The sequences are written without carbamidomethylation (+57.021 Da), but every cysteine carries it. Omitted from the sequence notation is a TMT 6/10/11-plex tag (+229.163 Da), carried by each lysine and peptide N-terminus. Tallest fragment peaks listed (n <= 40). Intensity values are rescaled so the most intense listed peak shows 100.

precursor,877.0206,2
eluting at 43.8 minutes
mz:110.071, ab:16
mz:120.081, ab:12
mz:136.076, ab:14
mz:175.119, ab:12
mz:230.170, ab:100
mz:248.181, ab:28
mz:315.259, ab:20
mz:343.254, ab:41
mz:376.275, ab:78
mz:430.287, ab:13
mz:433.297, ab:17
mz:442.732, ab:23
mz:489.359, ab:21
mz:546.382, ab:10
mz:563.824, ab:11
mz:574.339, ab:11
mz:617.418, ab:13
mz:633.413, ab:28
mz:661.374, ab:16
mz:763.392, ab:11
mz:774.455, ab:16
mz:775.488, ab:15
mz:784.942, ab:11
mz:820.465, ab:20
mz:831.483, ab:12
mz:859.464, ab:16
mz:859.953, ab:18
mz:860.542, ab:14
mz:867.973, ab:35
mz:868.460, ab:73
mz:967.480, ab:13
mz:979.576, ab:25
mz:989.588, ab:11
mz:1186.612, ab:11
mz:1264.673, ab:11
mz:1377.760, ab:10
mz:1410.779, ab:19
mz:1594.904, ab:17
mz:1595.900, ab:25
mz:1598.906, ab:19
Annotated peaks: {"230.170": "intact tag", "376.275": "y_1+", "343.254": "b_1+", "979.576": "y_7+", "489.359": "y_2+", "315.259": "a_1+", "1410.779": "y_12+", "774.455": "b_6+", "661.374": "b_5+", "775.488": "y_5+", "617.418": "y_3+", "430.287": "b_2+", "120.081": "imm. F", "831.483": "b_7+", "574.339": "b_4+", "1264.673": "b_11+", "1377.760": "b_12+"}
Possible peptides:
1) LSGSSLGFSAQLK - 99%
Share of listed intensity explained: 49% | Cleavages seen: 10 of 12 | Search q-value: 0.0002 | Residues the ladder does not order: G3-S4, S9-A10

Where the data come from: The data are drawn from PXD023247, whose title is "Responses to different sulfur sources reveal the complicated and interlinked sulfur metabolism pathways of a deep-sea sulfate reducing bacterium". Taxon: Oceanidesulfovibrio marinus. Sample details: run type: fraction series; strain: CS1; material: cells. The sample was digested using trypsin. Note that the data were acquired on Q Exactive Plus with HCD fragmentation.